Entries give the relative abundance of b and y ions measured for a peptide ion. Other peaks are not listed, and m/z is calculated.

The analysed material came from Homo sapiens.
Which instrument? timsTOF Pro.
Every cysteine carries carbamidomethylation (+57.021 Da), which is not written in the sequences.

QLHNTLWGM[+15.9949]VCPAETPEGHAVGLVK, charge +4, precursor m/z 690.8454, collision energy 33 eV
• 379.209 <878> <b3>
• 416.287 <604> <y4>
• 447.235 <579> <b7(2+)>
• 475.746 <980> <b8(2+)>
• 503.788 <999> <y10(2+)>
• 549.263 <617> <b9(2+)>
• 554.311 <375> <y11(2+)>
• 586.392 <420> <y6>
• 594.299 <770> <b5>
• 654.351 <509> <y13(2+)>
• 702.878 <961> <y14(2+)>
• 707.383 <248> <b6>
• 723.451 <725> <y7>
• 782.893 <331> <y15(2+)>
• 893.463 <388> <b7>
• 934.456 <445> <y18(2+)>
• 950.484 <274> <b8>
• 1006.568 <344> <y10>
• 1097.520 <401> <b9>
• 1107.616 <331> <y11>
• 1196.588 <337> <b10>
• 1404.748 <235> <y14>

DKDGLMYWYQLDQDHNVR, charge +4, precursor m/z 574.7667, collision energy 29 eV
• 359.156 <285> <b3>
• 388.230 <579> <y3>
• 442.204 <411> <y7(2+)>
• 498.746 <560> <y8(2+)>
• 525.289 <999> <y4>
• 529.262 <240> <b5>
• 562.776 <443> <y9(2+)>
• 640.316 <475> <y5>
• 644.307 <294> <y10(2+)>
• 660.302 <145> <b6>
• 737.347 <353> <y11(2+)>
• 768.375 <194> <y6>
• 823.365 <212> <b7>
• 883.402 <312> <y7>
• 884.399 <307> <y13(2+)>
• 996.486 <316> <y8>
• 1009.445 <298> <b8>
• 1124.544 <90> <y9>
• 1287.608 <41> <y10>

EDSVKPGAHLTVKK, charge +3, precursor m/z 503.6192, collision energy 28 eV
• 475.324 <735> <y4>
• 475.793 <632> <y9(2+)>
• 517.767 <514> <b10(2+)>
• 539.840 <742> <y10(2+)>
• 568.291 <551> <b11(2+)>
• 588.408 <426> <y5>
• 589.374 <478> <y11(2+)>
• 632.890 <646> <y12(2+)>
• 681.872 <558> <b13(2+)>
• 690.404 <646> <y13(2+)>
• 725.467 <566> <y6>
• 784.384 <455> <b8>
• 950.578 <999> <y9>

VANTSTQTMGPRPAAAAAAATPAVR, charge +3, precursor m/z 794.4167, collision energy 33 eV
• 285.156 <203> <b3>
• 386.203 <238> <b4>
• 442.277 <441> <y4>
• 473.235 <354> <b5>
• 543.325 <656> <y5>
• 569.322 <947> <y13(2+)>
• 574.283 <517> <b6>
• 614.362 <337> <y6>
• 671.333 <424> <b13(2+)>
• 685.399 <389> <y7>
• 695.899 <523> <y15(2+)>
• 702.342 <459> <b7>
• 724.410 <825> <y16(2+)>
• 756.436 <999> <y8>
• 789.930 <476> <y17(2+)>
• 803.389 <314> <b8>
• 827.473 <302> <y9>
• 840.454 <494> <y18(2+)>
• 848.925 <569> <b18(2+)>
• 884.444 <488> <b19(2+)>
• 898.510 <244> <y10>
• 904.483 <401> <y19(2+)>
• 934.430 <110> <b9>
• 955.007 <709> <y20(2+)>
• 970.486 <645> <b21(2+)>
• 998.523 <215> <y21(2+)>
• 1040.585 <256> <y12>
• 1049.047 <889> <y22(2+)>
• 1106.069 <517> <y23(2+)>
• 1141.587 <436> <y24(2+)>